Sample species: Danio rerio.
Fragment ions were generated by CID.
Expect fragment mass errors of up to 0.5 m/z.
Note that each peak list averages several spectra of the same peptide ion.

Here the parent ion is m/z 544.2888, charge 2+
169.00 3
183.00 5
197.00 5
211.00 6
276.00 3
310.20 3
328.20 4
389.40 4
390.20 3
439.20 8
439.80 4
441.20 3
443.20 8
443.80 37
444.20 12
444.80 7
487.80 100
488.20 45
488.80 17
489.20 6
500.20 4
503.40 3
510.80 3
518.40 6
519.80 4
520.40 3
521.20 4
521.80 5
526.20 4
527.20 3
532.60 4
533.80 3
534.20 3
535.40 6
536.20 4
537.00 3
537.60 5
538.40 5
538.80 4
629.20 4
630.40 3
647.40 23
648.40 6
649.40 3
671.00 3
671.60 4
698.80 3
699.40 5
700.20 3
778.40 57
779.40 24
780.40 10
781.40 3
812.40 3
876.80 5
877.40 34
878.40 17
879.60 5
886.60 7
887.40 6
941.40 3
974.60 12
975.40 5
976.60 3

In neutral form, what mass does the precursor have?
Mass (neutral) 1086.563 Da, computed as (m/z − 1.00728) × 2.

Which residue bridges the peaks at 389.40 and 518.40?
Gap of 129.00 observed, consistent with residue mass 129.04 for glutamate (E).

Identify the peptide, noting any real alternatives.
LPVMEELEK (prob. 99%)

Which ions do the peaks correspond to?
* 389.40 = y3
* 518.40 = y4
* 647.40 = y5
* 778.40 = y6
* 877.40 = y7
* 974.60 = y8
* 487.80 = y8^2
* 310.20 = b3
* 441.20 = b4
* 699.40 = b6
* 812.40 = b7
* 941.40 = b8
* 648.40 = y5 iso1
* 779.40 = y6 iso1
* 878.40 = y7 iso1
* 975.40 = y8 iso1

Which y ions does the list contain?
y3, y4, y5, y6, y7 and y8.